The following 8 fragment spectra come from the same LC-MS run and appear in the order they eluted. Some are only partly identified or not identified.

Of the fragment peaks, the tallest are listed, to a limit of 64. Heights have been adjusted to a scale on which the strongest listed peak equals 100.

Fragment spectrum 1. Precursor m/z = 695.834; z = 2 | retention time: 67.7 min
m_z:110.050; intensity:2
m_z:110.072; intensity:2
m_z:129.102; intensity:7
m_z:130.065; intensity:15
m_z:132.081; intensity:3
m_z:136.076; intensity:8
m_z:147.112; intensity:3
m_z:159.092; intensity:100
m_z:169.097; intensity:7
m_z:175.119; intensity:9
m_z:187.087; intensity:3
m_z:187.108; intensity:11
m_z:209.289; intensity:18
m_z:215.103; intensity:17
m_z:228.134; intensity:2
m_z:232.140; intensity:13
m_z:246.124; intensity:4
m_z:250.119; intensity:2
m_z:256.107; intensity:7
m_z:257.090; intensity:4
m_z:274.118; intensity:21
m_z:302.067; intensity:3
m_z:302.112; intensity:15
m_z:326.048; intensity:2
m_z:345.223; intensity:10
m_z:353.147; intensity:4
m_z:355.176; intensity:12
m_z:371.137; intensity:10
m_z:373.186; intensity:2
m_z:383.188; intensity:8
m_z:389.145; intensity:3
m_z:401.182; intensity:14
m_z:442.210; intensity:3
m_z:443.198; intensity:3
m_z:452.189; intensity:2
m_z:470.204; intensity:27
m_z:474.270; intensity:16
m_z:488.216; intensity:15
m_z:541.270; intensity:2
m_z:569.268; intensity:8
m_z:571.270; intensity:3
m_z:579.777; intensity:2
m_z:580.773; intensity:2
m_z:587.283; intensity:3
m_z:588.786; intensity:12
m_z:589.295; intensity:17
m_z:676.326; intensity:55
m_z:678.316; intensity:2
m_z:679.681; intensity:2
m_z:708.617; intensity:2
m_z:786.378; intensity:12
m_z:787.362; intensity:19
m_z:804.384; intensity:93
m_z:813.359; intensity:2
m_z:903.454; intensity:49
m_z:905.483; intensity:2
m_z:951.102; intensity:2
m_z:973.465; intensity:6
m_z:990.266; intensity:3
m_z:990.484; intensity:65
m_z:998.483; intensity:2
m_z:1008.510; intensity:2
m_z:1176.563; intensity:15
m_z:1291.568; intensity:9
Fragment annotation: 175.119 is y1 +R | 232.140 is y2 +G | 345.223 is y3 +L | 474.270 is y4 +E | 589.295 is y5 +D | 676.326 is y6 +S | 804.384 is y7 +Q | 903.454 is y8 +V | 990.484 is y9 +S | 1176.563 is y10 +W | 588.786 is y10^2 | 215.103 is b2 +VD | 401.182 is b3 +W | 488.216 is b4 +S | 587.283 is b5 +V | 786.378 is y7-H2O | 787.362 is y7-NH3 | 973.465 is y9-NH3 | 579.777 is y10-H2O^2 | 470.204 is b4-H2O | 569.268 is b5-H2O | 187.108 is a2 | 373.186 is a3 | 228.134 is internal VQ | 246.124 is internal WS-CO | 256.107 is internal WS-H2O | 274.118 is internal WS | 302.112 is internal DW | 371.137 is internal DWS-H2O | 389.145 is internal DWS | 159.092 is immonium W
ID: VDWSVQSDELGR
Est. probability: 99%
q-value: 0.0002; Observed mass: 1389.653 Da

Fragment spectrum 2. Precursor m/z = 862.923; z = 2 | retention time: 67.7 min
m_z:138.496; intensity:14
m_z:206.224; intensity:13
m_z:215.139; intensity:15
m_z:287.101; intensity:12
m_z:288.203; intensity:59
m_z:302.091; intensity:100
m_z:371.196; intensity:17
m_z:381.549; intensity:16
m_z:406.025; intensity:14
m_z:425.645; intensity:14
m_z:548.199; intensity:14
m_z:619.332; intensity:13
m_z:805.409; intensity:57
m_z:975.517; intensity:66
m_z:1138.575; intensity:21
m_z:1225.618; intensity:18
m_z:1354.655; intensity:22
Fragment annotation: 288.203 is y2 +IR | 805.409 is y7 | 975.517 is y9 +GL | 1138.575 is y10 +Y | 1225.618 is y11 +S | 1354.655 is y12 +E | 371.196 is b3 +LEQ | 215.139 is a2
ID: LEQESYGLTTAEDIR
Est. probability: 90%
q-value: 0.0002; Observed mass: 1723.831 Da

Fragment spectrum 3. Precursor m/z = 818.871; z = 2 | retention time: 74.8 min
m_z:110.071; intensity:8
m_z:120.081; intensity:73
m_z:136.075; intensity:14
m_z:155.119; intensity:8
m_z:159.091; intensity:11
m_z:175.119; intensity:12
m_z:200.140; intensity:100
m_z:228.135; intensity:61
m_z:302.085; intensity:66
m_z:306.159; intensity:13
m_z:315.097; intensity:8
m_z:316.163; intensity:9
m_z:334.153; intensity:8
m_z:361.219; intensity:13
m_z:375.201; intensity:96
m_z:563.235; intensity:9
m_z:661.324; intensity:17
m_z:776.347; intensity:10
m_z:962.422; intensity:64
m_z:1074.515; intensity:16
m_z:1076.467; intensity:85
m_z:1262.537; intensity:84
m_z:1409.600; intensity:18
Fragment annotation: 175.119 is y1 +R | 361.219 is y3 +SV | 661.324 is y6 +GNE | 776.347 is y7 +D | 962.422 is y9 +GE | 1076.467 is y10 +N | 1262.537 is y11 +W | 1409.600 is y12 +F | 228.135 is b2 +NL | 375.201 is b3 +F | 200.140 is a2 | 306.159 is internal FW-CO | 334.153 is internal FW | 120.081 is immonium F | 159.091 is immonium W
ID: NLFWNGEDGNESVR
Est. probability: 99%
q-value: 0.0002; Observed mass: 1635.727 Da

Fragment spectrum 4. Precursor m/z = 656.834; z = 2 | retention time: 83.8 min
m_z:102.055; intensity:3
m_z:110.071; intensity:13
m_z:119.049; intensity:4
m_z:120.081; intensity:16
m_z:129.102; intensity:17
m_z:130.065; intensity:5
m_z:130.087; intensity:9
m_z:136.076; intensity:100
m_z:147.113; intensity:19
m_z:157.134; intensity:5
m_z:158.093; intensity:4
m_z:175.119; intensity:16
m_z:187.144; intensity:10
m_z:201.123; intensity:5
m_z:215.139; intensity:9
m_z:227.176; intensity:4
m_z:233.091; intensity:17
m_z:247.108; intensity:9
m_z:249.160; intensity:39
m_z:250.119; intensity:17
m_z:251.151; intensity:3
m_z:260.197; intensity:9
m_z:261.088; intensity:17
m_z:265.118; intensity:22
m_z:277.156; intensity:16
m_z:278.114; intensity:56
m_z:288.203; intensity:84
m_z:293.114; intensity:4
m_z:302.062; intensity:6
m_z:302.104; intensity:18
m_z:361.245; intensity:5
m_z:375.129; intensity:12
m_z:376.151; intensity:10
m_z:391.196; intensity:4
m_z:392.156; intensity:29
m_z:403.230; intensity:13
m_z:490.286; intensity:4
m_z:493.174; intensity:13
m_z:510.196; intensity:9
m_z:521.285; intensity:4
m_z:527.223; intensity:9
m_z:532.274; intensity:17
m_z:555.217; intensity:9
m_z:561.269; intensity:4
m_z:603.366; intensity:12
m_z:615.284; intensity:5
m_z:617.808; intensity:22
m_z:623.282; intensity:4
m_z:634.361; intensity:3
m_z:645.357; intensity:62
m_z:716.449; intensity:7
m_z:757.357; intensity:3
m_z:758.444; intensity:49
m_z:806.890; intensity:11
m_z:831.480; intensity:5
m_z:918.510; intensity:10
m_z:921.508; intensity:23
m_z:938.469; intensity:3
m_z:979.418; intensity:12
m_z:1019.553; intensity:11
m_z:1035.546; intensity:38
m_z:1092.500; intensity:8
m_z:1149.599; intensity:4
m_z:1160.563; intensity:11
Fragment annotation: 175.119 is y1 +R | 288.203 is y2 +L | 403.230 is y3 +D | 532.274 is y4 +E | 645.357 is y5 +L | 758.444 is y6 +I | 921.508 is y7 +Y | 1035.546 is y8 +N | 1149.599 is y9 +N | 278.114 is b2 +YN | 392.156 is b3 +N | 555.217 is b4 +Y | 158.093 is y1-NH3 | 261.088 is b2-NH3 | 375.129 is b3-NH3 | 250.119 is a2 | 527.223 is a4 | 227.176 is internal IL | 249.160 is internal YI-CO | 277.156 is internal YI | 391.196 is internal NYI | 102.055 is immonium E | 136.076 is immonium Y
ID: YNNYILEDLR
Est. probability: 90%
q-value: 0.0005; Observed mass: 1311.653 Da

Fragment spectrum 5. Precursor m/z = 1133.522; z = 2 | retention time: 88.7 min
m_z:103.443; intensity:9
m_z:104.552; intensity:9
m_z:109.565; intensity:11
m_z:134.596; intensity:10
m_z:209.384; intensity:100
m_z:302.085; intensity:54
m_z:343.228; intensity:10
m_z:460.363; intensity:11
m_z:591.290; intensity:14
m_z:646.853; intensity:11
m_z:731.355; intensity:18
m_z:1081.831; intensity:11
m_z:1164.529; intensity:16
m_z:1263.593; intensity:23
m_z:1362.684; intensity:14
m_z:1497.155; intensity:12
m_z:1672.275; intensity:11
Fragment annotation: 591.290 is y5 | 1164.529 is y11 | 1263.593 is y12 +V | 1362.684 is y13 +V
ID: LNSEAMEEVVTSDAAQGPFDR
Est. probability: 60%
Observed mass: 2265.029 Da

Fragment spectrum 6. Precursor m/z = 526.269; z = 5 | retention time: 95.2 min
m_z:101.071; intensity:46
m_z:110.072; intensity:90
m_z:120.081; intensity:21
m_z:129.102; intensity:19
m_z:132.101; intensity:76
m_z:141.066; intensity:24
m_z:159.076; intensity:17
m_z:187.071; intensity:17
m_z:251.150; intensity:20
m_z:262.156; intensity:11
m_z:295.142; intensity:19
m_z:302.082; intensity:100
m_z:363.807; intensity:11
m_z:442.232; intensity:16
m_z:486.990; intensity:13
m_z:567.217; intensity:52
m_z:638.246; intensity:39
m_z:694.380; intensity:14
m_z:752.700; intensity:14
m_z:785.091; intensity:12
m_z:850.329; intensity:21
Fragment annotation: 132.101 is y1 +L | 694.380 is y6 | 187.071 is b2 +AD | 567.217 is b5 +DQH | 638.246 is b6 +A | 850.329 is b8 +PD | 159.076 is a2 | 251.150 is internal IH | 101.071 is immonium Q | 110.072 is immonium H
ID: ADDQHAPDIHQLLTQLHHPSQLL
Est. probability: 90%
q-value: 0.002; Observed mass: 2626.309 Da

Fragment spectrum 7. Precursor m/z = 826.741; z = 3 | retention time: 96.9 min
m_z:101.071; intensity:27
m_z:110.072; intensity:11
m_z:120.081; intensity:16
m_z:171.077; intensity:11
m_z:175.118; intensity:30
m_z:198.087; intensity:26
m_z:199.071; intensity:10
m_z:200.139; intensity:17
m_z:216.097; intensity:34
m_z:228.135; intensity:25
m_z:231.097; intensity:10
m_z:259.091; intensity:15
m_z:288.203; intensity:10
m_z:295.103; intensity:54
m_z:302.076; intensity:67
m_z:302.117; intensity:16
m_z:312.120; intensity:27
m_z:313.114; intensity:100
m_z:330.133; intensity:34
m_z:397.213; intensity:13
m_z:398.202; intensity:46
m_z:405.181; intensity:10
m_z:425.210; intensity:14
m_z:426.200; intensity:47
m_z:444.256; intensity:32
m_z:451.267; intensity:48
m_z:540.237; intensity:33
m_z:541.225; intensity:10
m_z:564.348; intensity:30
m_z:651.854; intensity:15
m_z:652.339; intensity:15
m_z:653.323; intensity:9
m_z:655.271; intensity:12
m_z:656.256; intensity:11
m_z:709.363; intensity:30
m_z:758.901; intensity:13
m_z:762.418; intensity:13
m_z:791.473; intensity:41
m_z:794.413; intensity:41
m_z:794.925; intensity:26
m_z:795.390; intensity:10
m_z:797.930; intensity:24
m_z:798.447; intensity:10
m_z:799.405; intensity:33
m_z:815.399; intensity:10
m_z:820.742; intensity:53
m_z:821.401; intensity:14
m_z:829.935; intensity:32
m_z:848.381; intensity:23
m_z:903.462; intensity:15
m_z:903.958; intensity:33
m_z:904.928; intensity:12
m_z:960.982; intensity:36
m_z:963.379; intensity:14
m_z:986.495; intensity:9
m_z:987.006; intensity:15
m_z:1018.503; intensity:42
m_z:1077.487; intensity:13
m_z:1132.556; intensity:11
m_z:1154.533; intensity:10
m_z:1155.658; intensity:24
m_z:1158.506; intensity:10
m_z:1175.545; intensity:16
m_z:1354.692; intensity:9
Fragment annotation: 175.118 is y1 +R | 288.203 is y2 +L | 451.267 is y3 +Y | 564.348 is y4 +I | 791.473 is y6 +NL | 1155.658 is y9 +HNI | 651.854 is y10^2 +M(ox) | 709.363 is y11^2 +D | 758.901 is y12^2 +V | 794.413 is y13^2 +A | 829.935 is y14^2 +A | 903.462 is y15^2 +F | 960.982 is y16^2 +D | 1018.503 is y17^2 +D | 216.097 is b2 +QS | 762.418 is y13-CH4SO^2 | 986.495 is y17-CH4SO^2 | 198.087 is b2-H2O | 199.071 is b2-NH3 | 313.114 is b3-NH3 | 425.210 is b4-H2O | 426.200 is b4-NH3 | 540.237 is b5-H2O | 541.225 is b5-NH3 | 655.271 is b6-H2O | 656.256 is b6-NH3 | 1158.506 is b11-H2O | 101.071 is a1 | 820.742 is parent-H2O^3 | 200.139 is internal NL-CO | 228.135 is internal NL | 110.072 is immonium H | 120.081 is immonium F
ID: QSNLDDFAAVDM(ox)HNINLIYLR
Est. probability: 99%
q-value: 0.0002; Observed mass: 2477.201 Da

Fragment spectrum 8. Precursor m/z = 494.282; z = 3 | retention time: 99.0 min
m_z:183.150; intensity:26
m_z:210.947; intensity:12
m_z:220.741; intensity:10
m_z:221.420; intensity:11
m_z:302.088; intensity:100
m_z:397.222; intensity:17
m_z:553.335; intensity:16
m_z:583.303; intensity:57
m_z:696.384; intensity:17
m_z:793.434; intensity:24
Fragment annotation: 583.303 is y4 | 696.384 is y5 +L | 793.434 is y6 +P | 397.222 is y6^2
ID: YKLPSVPLNFFR
Est. probability: 90%
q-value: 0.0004; Observed mass: 1479.824 Da

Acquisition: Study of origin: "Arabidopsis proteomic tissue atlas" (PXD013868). Derived from Arabidopsis thaliana. Experimental condition: strain: Columbia-0; genotype: wild type. The peptides come from proteins digested with trypsin. Tandem mass spectra were obtained on Q Exactive HF by means of HCD fragmentation.